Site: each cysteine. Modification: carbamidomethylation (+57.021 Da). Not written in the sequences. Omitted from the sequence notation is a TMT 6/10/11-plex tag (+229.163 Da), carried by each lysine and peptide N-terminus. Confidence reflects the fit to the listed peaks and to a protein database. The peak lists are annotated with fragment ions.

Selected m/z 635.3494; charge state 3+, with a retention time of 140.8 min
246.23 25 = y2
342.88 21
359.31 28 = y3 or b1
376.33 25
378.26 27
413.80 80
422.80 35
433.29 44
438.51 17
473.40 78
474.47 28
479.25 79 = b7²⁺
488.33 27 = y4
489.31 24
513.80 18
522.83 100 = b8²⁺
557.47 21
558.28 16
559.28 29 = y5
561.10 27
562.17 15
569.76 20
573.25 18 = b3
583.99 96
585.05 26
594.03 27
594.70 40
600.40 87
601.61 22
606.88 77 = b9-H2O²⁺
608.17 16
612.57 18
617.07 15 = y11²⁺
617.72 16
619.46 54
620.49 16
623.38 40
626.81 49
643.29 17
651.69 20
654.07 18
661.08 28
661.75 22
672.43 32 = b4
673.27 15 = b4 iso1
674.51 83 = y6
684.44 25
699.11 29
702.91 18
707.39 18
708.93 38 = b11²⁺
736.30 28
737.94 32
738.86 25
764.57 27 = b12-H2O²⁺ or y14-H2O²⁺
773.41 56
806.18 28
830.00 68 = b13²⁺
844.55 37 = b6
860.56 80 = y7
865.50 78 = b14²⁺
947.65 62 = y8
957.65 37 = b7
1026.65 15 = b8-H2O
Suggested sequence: ETLVTALSWDAELAR (near certain)
Modified residues: only the fixed ones
Formula: C82[13C]4H139N20[15N]O27
Precursor mass error: +0.5 ppm
Bonds covered: 10 of 14
Protein match: 26S proteasome non-ATPase regulatory subunit 3 (PAPYR_5327, A0ABQ8UKQ9)
Position in protein: 68-82
Species: Paratrimastix pyriformis

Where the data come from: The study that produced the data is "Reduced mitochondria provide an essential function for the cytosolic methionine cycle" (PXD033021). Species: Paratrimastix pyriformis. Sample details: material: cells; tmt channels: differential centrifugation subcellular fractions (LOPIT). The proteins underwent trypsin digestion. Instrument and fragmentation method: Orbitrap Fusion, CID. Fragments were measured at unit resolution, so match them within 0.5 m/z.